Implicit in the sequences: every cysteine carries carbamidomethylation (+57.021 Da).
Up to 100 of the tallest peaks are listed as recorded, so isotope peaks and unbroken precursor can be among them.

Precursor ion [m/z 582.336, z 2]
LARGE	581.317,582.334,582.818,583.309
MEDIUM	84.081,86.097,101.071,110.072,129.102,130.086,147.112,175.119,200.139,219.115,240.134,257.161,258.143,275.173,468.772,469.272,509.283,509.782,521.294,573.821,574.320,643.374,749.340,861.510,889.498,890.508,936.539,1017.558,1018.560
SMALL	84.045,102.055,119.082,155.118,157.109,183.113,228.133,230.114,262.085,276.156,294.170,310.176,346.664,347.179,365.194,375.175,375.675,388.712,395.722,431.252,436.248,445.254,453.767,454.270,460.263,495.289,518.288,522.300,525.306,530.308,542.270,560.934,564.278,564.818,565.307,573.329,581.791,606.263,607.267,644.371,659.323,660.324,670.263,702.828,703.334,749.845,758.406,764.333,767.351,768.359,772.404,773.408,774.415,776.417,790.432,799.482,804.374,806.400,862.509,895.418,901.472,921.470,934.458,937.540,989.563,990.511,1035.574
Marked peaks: 84.045 [imm Q-NH3], 84.081 [imm K-NH3], 86.097 [imm L/I], 101.071 [imm Q], 110.072 [imm H], 129.102 [y1-H2O], 130.086 [y1-NH3], 147.112 [y1], 200.139 [a2], 228.133 [b2], 257.161 [y2-H2O], 258.143 [y2-NH3], 275.173 [y2], 347.179 [b3-H2O], 365.194 [b3], 388.712 [b7^2], 436.248 [b8-H2O^2], 445.254 [b8^2], 460.263 [y8-NH3^2], 468.772 [y8^2], 469.272 [y8^2 isotope], 509.283 [b9^2], 509.782 [b9^2 isotope], 521.294 [b4], 522.300 [b4 isotope], 573.329 [precursor-H2O^2], 573.821 [precursor-NH3^2], 574.320 [precursor-NH3^2 isotope], 582.334 [precursor^2], 643.374 [y6], 758.406 [b7-H2O], 776.417 [b7], 799.482 [y7], 861.510 [a8], 862.509 [a8 isotope], 889.498 [b8], 890.508 [b8 isotope], 936.539 [y8], 937.540 [y8 isotope], 989.563 [a9], 1017.558 [b9], 1018.560 [b9 isotope]
Call: NLHRPASLQK
Probability correct: 99%
Next best: none in contention
PTMs: none
Chemical formula: C50H86N18O14
Monoisotopic mass: 1162.6571 Da
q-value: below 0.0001
Observed mass: 1162.657 Da
Stretches of unproven order: N1-L2, P5-S7

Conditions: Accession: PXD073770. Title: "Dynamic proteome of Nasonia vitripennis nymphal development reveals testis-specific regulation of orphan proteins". The biological source of the sample is Nasonia vitripennis. Proteolytic enzyme: trypsin. Analysis was carried out on Q Exactive HF.